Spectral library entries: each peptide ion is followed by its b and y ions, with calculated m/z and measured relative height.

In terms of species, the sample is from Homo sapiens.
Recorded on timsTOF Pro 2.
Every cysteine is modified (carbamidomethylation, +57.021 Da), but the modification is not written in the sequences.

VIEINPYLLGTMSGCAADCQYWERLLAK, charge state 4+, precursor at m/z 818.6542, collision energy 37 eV
> 218.150, 50 y2
> 342.202, 24 b3
> 455.286, 19 b4
> 569.329, 39 b5
> 600.419, 39 y5
> 666.382, 30 b6
> 683.850, 30 y10^2+
> 741.364, 45 y11^2+
> 776.882, 40 y12^2+
> 812.401, 48 y13^2+
> 829.445, 55 b7
> 892.416, 30 y14^2+
> 920.927, 26 y15^2+
> 942.529, 78 b8
> 964.443, 86 y16^2+
> 1029.963, 32 y17^2+
> 1055.614, 47 b9
> 1078.604, 27 y8
> 1080.487, 52 y18^2+
> 1108.998, 72 y19^2+
> 1112.635, 33 b10
> 1165.540, 44 y20^2+
> 1206.663, 100 y9
> 1213.683, 27 b11
> 1222.082, 43 y21^2+
> 1303.614, 30 y22^2+

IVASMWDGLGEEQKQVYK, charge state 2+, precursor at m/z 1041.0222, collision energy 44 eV
> 537.303, 81 y4
> 688.349, 96 b6
> 803.376, 28 b7
> 860.397, 52 b8
> 922.499, 92 y7
> 1030.503, 61 b10
> 1051.542, 66 y8
> 1108.563, 100 y9
> 1278.669, 50 y11

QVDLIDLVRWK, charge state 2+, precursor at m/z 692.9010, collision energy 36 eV
> 343.161, 100 b3
> 456.245, 64 b4
> 489.293, 52 y3
> 569.329, 71 b5
> 684.356, 94 b6
> 701.446, 81 y5
> 816.473, 59 y6
> 929.557, 38 y7
> 1042.641, 16 y8
> 1052.610, 36 b9
> 1157.668, 71 y9

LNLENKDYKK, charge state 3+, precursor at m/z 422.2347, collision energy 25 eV
> 228.134, 70 b2
> 398.222, 68 y6^2+
> 438.271, 45 y3
> 462.743, 85 y7^2+
> 470.261, 71 b4
> 519.285, 100 y8^2+
> 553.298, 59 y4
> 576.306, 86 y9^2+
> 681.393, 60 y5
> 795.436, 43 y6
> 827.426, 40 b7
> 924.479, 55 y7

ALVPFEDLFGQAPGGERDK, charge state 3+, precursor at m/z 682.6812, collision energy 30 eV
> 262.140, 18 y2
> 284.197, 29 b3
> 379.693, 29 y7^2+
> 381.250, 24 b4
> 418.241, 15 y3
> 581.286, 20 y11^2+
> 637.828, 14 y12^2+
> 657.361, 22 b6
> 661.326, 37 y6
> 695.341, 30 y13^2+
> 758.379, 16 y7
> 759.863, 20 y14^2+
> 829.416, 26 y8
> 833.397, 17 y15^2+
> 881.923, 100 y16^2+
> 931.458, 43 y17^2+
> 988.000, 23 y18^2+
> 1014.496, 17 y10
> 1161.565, 9 y11
> 1274.649, 9 y12

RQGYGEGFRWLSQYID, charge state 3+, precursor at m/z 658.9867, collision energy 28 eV
> 247.129, 11 y2
> 410.192, 11 y3
> 526.257, 11 b9^2+
> 538.251, 11 y4
> 562.273, 12 b5
> 619.297, 17 b10^2+
> 625.283, 12 y5
> 675.839, 14 b11^2+
> 691.316, 10 b6
> 719.355, 17 b12^2+
> 735.854, 13 y12^2+
> 748.337, 10 b7
> 783.384, 100 b13^2+
> 864.916, 97 b14^2+
> 921.458, 20 b15^2+

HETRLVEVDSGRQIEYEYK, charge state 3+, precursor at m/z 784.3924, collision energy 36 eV
> 310.176, 63 y2
> 602.282, 33 y4
> 636.815, 100 y10^2+
> 810.926, 50 b14^2+
> 875.448, 86 b15^2+
> 956.979, 45 b16^2+
> 1021.500, 72 b17^2+
> 1079.548, 35 b9
> 1103.032, 75 b18^2+

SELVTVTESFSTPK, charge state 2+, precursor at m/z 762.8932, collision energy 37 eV
> 217.082, 42 b2
> 244.166, 27 y2
> 330.166, 100 b3
> 345.213, 26 y3
> 429.234, 43 b4
> 432.245, 18 y4
> 530.282, 28 b5
> 579.314, 27 y5
> 629.350, 45 b6
> 666.346, 45 y6
> 730.398, 21 b7
> 795.388, 25 y7
> 896.436, 37 y8
> 995.504, 20 y9
> 1096.552, 34 y10
> 1180.573, 56 b11
> 1195.620, 33 y11
> 1308.705, 20 y12

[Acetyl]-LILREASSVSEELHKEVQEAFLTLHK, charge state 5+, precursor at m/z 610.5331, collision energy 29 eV
> 498.303, 68 y4
> 611.388, 39 y5
> 758.456, 100 y6
> 790.433, 56 y13^2+
> 829.493, 23 y7
> 958.536, 42 y8
> 976.018, 61 y16^2+
> 1069.068, 64 y18^2+

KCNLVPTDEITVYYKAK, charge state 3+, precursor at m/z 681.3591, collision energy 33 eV
> 346.245, 20 y3
> 403.176, 40 b3
> 436.747, 48 y7^2+
> 493.289, 33 y8^2+
> 509.308, 29 y4
> 516.260, 55 b4
> 529.253, 38 b9^2+
> 557.811, 49 y9^2+
> 585.795, 35 b10^2+
> 615.324, 100 y10^2+
> 615.328, 92 b5
> 636.319, 45 b11^2+
> 672.372, 64 y5
> 712.381, 28 b6
> 714.374, 30 y12^2+
> 763.909, 34 y13^2+
> 771.440, 69 y6
> 813.429, 31 b7
> 820.451, 26 y14^2+
> 872.488, 37 y7
> 928.456, 26 b8
> 957.487, 40 y16^2+
> 985.572, 39 y8
> 1057.498, 34 b9
> 1170.582, 17 b10
> 1229.641, 24 y10
> 1271.630, 26 b11
> 1330.689, 21 y11
> 1427.742, 4 y12

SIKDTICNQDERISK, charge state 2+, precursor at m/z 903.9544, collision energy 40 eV
> 444.245, 39 b4
> 632.373, 100 y5
> 658.377, 71 b6
> 818.408, 80 b7
> 875.458, 98 y7
> 1175.536, 44 b10
> 1363.663, 56 y11

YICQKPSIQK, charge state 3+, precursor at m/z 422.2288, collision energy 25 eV
> 494.766, 90 y8^2+
> 551.308, 100 y9^2+
> 572.340, 41 y5
> 700.435, 60 y6
> 828.494, 66 y7
> 877.424, 56 b7
> 988.524, 31 y8
> 990.508, 23 b8

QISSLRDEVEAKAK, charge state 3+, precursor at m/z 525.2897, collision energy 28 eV
> 323.200, 41 y6^2+
> 329.182, 13 b3
> 417.282, 46 y4
> 445.235, 44 y8^2+
> 523.285, 43 y9^2+
> 529.298, 26 b5
> 546.325, 3 y5
> 579.828, 53 y10^2+
> 623.344, 61 y11^2+
> 645.393, 37 y6
> 666.859, 100 y12^2+
> 685.399, 20 b6
> 714.378, 24 b13^2+
> 723.402, 43 y13^2+
> 774.436, 28 y7
> 1157.580, 19 b10